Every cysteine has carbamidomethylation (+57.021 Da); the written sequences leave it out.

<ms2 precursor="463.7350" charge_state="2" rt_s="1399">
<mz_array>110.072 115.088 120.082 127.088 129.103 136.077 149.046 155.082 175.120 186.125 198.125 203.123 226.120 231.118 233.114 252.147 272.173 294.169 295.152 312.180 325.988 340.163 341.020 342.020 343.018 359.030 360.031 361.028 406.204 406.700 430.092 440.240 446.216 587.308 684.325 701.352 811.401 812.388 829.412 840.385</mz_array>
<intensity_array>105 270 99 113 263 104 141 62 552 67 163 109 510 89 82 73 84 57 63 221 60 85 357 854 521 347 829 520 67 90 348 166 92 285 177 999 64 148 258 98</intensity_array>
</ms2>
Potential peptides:
* PQNFQHR (prob. 99%)
Molecular formula: C40H59N15O11; Calculated monoisotopic mass: 925.4518 Da; Share of listed intensity explained: 41%; Bonds covered: 6 of 6; From protein: Serine/threonine-protein kinase PAK 6 (PAK6, Q9NQU5); Protein's organism: Homo sapiens; Precursor neutral mass: 925.455 Da
Fragment ions:
ion	m/z
y1	175.120
y2	312.180
y3	440.240
y4	587.308
y5	701.352
y6	829.412
b2	226.120
b3	340.163
y2-H2O	294.169
y2-NH3	295.152
y5-NH3	684.325
y6-NH3	812.388
y6-NH3(2+)	406.700
a2	198.125
imm(H)	110.072
imm(F)	120.082

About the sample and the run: The sample was obtained from Homo sapiens. Precursors were fragmented using HCD.